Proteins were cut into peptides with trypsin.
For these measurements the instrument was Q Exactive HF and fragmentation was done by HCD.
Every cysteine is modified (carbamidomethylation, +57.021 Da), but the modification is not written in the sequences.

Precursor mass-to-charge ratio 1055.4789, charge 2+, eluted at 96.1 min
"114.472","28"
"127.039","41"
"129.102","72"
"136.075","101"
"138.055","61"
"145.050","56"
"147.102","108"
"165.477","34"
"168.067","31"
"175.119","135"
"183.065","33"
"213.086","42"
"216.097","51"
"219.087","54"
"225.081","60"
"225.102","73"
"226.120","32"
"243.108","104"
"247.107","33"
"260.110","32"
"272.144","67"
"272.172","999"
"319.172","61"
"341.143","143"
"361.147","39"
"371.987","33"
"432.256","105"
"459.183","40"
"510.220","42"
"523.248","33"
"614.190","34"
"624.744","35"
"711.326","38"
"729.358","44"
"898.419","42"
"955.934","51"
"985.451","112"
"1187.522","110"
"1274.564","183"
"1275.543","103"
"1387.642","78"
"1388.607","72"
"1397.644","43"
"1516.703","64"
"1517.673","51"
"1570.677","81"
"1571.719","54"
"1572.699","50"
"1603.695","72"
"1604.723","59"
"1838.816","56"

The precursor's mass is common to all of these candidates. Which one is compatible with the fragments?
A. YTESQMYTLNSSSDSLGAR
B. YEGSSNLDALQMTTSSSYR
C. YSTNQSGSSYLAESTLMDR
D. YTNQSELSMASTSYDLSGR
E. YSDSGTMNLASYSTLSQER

D, peptide YTNQSELSMASTSYDLSGR. b and y ions that find a matching peak: 1 for A, 1 for B, 3 for C, 10 for D and 1 for E.

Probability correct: 99%
Identified fragments: 136.08 (Imm-Y) | 175.12 (y1) | 247.11 (b2-H2O) | 319.17 (y3) | 361.15 (b3-H2O) | 432.26 (y4) | 459.18 (int(NQSE)) | 898.42 (y8) | 985.45 (y9) | 1187.52 (y11) | 1274.56 (y12) | 1387.64 (y13) | 1516.70 (y14) | 1603.70 (y15)